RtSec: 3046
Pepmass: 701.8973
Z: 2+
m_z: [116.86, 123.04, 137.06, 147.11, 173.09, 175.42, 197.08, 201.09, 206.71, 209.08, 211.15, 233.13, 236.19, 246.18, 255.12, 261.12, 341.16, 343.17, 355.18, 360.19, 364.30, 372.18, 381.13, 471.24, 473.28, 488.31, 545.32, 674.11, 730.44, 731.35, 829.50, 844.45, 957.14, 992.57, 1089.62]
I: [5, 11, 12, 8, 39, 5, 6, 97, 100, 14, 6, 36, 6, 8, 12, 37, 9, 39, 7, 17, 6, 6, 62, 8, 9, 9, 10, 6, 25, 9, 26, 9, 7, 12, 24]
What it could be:
  AELPYVLEEIVK	99%
Monoisotopic mass: 1401.7755 Da
Precursor error: +3.2 ppm
Intensity explained: 41%
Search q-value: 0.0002
Protein's organism: Pyrococcus furiosus
Precursor neutral mass: 1401.780 Da
Ions assigned:
mz,ion
147.11,y1
173.09,a2
201.09,b2
246.18,y2
360.19,int PYV
372.18,int LEE
473.28,int LPYV
488.31,y4
545.32,y9(2+)
730.44,y6
829.50,y7
992.57,y8
1089.62,y9

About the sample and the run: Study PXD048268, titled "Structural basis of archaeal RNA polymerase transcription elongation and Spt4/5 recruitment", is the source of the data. Species of origin: Pyrococcus furiosus. Sample details: strain: HisOnly; material: His-tag affinity eluate from cell lysate; genotype: plasmid expressing 6xHis-tag only; treatment: pulldown bait: His-tag only (control); time: 12 hours growth; medium: half-strength SME with yeast extract, peptone, pyruvate; setting: 95 °C, anaerobic. Proteins were proteolysed with trypsin. Spectra from Q Exactive HF.